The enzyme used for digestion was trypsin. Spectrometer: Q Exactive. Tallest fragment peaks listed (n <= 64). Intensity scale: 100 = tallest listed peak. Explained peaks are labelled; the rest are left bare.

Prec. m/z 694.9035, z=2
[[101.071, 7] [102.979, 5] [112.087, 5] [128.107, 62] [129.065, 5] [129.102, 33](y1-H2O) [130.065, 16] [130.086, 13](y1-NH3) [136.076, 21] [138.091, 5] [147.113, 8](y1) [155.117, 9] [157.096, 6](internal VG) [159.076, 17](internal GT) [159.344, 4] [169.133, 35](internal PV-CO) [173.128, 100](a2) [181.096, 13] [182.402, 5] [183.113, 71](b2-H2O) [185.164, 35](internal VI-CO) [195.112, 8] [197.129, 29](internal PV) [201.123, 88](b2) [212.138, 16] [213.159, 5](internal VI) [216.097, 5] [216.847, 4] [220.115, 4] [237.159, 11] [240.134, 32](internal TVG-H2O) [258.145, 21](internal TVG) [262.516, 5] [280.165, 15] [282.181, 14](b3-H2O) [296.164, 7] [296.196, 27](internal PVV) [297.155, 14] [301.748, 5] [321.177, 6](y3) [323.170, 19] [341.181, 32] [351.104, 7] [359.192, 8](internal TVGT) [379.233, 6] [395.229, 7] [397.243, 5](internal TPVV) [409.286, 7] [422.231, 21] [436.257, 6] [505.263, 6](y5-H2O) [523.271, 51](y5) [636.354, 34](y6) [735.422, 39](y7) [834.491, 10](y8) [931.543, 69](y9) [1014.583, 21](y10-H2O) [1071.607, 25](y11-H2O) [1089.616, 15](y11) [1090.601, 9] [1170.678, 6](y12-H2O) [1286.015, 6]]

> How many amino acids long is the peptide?
It contains 14 residues.

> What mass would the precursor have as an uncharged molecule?
Multiplying (m/z − 1.00728) by 2 gives a neutral mass of 1387.792 Da.

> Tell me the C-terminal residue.
It is lysine (K).

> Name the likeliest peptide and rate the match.
VTVGTPVVITTSSK [99%]

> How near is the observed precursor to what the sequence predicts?
Since the calculated m/z is 694.9034, the error works out to +0.1 ppm.

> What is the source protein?
L,D-transpeptidase catalytic domain protein (BG04_3319, A0A0B6AJ76), residues 152 to 165.

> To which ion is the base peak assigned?
m/z 173.128: a2, the first 2 residues (VT), charge 1+, minus CO.

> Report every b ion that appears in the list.
b2.